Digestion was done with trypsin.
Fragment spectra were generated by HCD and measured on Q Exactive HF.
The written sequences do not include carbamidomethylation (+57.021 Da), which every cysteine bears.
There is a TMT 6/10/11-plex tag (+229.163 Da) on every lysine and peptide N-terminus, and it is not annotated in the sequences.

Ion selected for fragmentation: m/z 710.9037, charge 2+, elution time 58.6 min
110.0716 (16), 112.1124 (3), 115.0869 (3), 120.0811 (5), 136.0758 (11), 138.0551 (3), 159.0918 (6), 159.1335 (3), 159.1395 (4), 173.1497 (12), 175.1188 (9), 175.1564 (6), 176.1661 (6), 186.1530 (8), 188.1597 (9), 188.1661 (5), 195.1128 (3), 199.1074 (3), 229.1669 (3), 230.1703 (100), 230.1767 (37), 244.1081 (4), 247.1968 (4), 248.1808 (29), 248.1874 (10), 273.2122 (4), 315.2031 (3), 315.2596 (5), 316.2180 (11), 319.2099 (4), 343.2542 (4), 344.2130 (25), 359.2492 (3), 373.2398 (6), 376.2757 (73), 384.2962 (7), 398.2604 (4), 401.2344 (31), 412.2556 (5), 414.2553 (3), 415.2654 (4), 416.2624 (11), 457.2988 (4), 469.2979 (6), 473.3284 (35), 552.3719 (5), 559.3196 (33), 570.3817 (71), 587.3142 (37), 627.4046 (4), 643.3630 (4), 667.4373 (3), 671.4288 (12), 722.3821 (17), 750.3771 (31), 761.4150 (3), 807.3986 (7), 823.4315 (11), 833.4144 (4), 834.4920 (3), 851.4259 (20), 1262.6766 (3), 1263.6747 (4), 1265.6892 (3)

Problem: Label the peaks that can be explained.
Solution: 136.08 [imm. Y]; 159.09 [imm. W]; 195.11 [int(PP)]; 199.11 [int(TP)]; 230.17 [intact tag]; 244.11 [int(GW)]; 316.22 [a1]; 344.21 [b1]; 359.25 [y1-NH3]; 373.24 [a2]; 376.28 [y1]; 401.23 [b2]; 473.33 [y2]; 552.37 [y3-H2O]; 559.32 [a3]; 570.38 [y3]; 587.31 [b3]; 671.43 [y4]; 722.38 [a4]; 750.38 [b4]; 823.43 [a5]; 833.41 [b5-H2O]; 834.49 [y5]; 851.43 [b5]

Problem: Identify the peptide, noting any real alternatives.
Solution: NGWYTPPK
Match probability: 99%

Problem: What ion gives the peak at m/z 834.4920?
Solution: The ion at m/z 834.4920 is y5, corresponding to the last 5 residues (YTPPK), charge 1+.